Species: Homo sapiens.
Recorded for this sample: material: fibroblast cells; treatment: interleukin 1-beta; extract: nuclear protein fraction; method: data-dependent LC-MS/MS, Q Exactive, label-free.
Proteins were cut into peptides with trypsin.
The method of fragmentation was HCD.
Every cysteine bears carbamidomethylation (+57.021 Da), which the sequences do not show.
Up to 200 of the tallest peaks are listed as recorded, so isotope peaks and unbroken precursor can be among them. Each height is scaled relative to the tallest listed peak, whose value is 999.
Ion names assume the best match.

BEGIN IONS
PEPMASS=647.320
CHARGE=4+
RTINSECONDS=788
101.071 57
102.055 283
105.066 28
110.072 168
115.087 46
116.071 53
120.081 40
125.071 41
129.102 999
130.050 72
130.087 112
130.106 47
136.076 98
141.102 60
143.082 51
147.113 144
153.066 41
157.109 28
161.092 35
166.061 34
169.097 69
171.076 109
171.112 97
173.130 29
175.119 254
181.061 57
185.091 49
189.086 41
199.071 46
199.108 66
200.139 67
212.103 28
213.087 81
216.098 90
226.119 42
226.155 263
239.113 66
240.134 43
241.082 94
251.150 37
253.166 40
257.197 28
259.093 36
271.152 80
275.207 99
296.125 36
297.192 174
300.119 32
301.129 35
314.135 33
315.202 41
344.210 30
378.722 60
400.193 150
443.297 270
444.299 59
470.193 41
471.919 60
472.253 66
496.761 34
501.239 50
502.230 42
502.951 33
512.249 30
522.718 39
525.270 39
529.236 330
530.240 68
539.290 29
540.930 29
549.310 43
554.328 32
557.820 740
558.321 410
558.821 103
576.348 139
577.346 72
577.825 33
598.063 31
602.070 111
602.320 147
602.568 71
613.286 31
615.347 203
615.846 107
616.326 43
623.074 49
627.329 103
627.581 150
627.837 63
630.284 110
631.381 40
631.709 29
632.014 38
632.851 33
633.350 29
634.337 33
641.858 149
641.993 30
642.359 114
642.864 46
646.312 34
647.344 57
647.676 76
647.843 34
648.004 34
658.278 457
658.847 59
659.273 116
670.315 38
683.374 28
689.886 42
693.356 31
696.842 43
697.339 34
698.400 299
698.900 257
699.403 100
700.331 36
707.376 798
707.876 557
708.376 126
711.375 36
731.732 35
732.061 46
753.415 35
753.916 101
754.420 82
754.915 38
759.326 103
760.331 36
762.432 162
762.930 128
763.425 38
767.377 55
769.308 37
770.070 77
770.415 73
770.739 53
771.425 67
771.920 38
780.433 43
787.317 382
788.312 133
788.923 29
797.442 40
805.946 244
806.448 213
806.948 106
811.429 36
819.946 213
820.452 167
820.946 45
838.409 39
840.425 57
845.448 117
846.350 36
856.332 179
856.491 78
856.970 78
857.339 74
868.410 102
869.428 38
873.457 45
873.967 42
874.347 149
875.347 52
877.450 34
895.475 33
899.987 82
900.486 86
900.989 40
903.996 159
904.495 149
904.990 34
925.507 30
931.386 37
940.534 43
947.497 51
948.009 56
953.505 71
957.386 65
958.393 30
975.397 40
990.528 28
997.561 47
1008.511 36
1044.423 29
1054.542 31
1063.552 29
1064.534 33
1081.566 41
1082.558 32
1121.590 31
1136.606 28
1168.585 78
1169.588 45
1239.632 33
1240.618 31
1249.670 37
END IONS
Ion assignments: 147.113 -> y1 +K, 275.207 -> y2 +K, 443.297 -> y4 +PA, 997.561 -> y9, 641.858 -> y11^2 +ER, 698.400 -> y12^2 +I, 762.432 -> y13^2 +Q, 805.946 -> y14^2 +S, 899.987 -> y16^2 +ST, 271.152 -> b2 +RN, 400.193 -> b3 +E, 529.236 -> b4 +E, 658.278 -> b5 +E, 787.317 -> b6 +E, 874.347 -> b7 +S, 975.397 -> b8 +T, 129.102 -> y1-18, 130.087 -> y1-17, 257.197 -> y2-18, 554.328 -> y5-18, 683.374 -> y6-17, 632.851 -> y11-18^2, 689.886 -> y12-17^2, 753.415 -> y13-18^2, 753.916 -> y13-17^2, 769.308 -> b6-18, 856.332 -> b7-18, 957.386 -> b8-18, 1044.423 -> b9-18, 522.718 -> b9-18^2, 501.239 -> a4, 630.284 -> a5, 759.326 -> a6, 297.192 -> internal-PAK, 101.071 -> immonium Q, 102.055 -> immonium E, 130.106 -> y1-18 isotope, 444.299 -> y4 isotope, 530.240 -> b4 isotope, 633.350 -> y11-18^2 isotope, 642.359 -> y11^2 isotope, 642.864 -> y11^2 2nd isotope, 698.900 -> y12^2 isotope, 699.403 -> y12^2 2nd isotope, 754.420 -> y13-17^2 isotope, 760.331 -> a6 isotope, 762.930 -> y13^2 isotope, 763.425 -> y13^2 2nd isotope, 806.448 -> y14^2 isotope, 806.948 -> y14^2 2nd isotope, 857.339 -> b7-18 isotope, 875.347 -> b7 isotope, 900.486 -> y16^2 isotope, 900.989 -> y16^2 2nd isotope, 958.393 -> b8-18 isotope
Best hit: RNEEEESTSQIERPLSQEPAKK isolated at M+1
Match probability: 0.90
Chemical formula: C106H177N33O42 | Monoisotopic mass: 2584.2729 Da | Matched intensity: 39% | Organism: Homo sapiens | Order not shown by the fragments: R1-N2, E12-R13, P14-E18, P19-A20